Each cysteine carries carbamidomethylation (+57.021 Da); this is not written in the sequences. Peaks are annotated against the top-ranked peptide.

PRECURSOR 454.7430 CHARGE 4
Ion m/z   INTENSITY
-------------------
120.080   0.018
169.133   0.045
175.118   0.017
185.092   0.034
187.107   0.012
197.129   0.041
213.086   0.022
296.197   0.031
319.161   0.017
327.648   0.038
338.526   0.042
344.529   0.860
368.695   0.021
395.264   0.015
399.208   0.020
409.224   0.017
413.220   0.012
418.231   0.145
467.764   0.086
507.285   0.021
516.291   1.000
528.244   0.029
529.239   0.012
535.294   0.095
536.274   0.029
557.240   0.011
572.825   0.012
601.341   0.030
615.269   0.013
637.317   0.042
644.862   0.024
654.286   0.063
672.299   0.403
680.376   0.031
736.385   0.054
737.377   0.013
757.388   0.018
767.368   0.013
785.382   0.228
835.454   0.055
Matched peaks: {"y1": 175.118, "y3": 399.208, "y4": 536.274, "y5": 637.317, "y5++": 319.161, "y6": 736.385, "y6++": 368.695, "y7": 835.454, "y7++": 418.231, "y8++": 467.764, "y9++": 516.291, "y9+++": 344.529, "y10++": 572.825, "y11++": 601.341, "y12++": 644.862, "y13++": 680.376, "y15+++": 535.294, "b2": 213.086, "b5": 528.244, "b7": 672.299, "b8": 785.382, "y7-H2O++": 409.224, "y9-H2O++": 507.285, "b7-H2O": 654.286, "b8-H2O": 767.368, "a2": 185.092, "a8": 757.388, "internal PV-CO": 169.133, "internal PV": 197.129, "internal PVV": 296.197, "internal PVVV": 395.264, "internal PPFA": 413.220, "immonium F": 120.080}
Best hit: DPPFASGLPVVVTHSHR
P(correct): 99%
Molecular formula: C82H126N24O23
Monoisotopic mass: 1814.9428 Da
Matched intensity: 96%
Bond coverage: 13 of 16

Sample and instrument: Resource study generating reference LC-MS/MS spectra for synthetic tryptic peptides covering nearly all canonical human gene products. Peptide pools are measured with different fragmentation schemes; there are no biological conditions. Recorded for this sample: run type: standard. Method used for fragmentation: HCD. Material: synthetic peptides.